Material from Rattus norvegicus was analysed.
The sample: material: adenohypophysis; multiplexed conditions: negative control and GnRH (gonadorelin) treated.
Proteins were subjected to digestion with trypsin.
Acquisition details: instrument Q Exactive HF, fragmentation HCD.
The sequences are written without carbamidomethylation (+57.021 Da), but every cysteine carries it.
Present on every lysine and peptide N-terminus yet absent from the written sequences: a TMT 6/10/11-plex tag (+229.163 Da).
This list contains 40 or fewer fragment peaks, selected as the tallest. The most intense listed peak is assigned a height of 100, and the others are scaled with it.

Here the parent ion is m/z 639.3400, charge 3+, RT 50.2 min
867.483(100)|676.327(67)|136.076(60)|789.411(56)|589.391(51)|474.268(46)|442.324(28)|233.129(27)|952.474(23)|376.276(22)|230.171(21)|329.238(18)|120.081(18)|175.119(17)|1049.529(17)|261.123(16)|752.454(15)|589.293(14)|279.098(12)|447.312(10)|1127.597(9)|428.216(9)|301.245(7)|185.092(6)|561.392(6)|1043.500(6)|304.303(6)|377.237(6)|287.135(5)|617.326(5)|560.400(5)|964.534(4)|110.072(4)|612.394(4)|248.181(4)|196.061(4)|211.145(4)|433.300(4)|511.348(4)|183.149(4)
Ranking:
- VLFYDPYLSDGIER (very high)
Modifications: only the fixed ones | Chemical formula: C87[13C]4H135N18[15N]O26 | Mass error: +2.7 ppm | Bonds covered: 11 of 13 | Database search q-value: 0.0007 | Source protein: C-terminal-binding protein 1 (Ctbp1, Q9Z2F5) | Taxon: Rattus norvegicus | Measured neutral mass: 1914.998 Da | Order taken from the database: G11-E13
Fragment assignments:
175.119 y1
474.268 y4
589.293 y5
676.327 y6
789.411 y7
952.474 y8
1049.529 y9
329.238 b1
442.324 b2
589.391 b3
752.454 b4
867.483 b5
964.534 b6
1127.597 b7
287.135 y2-NH3
301.245 a1
561.392 a3
233.129 int PY-CO
261.123 int PY
279.098 int YD
120.081 imm F
136.076 imm Y
230.171 cleaved tag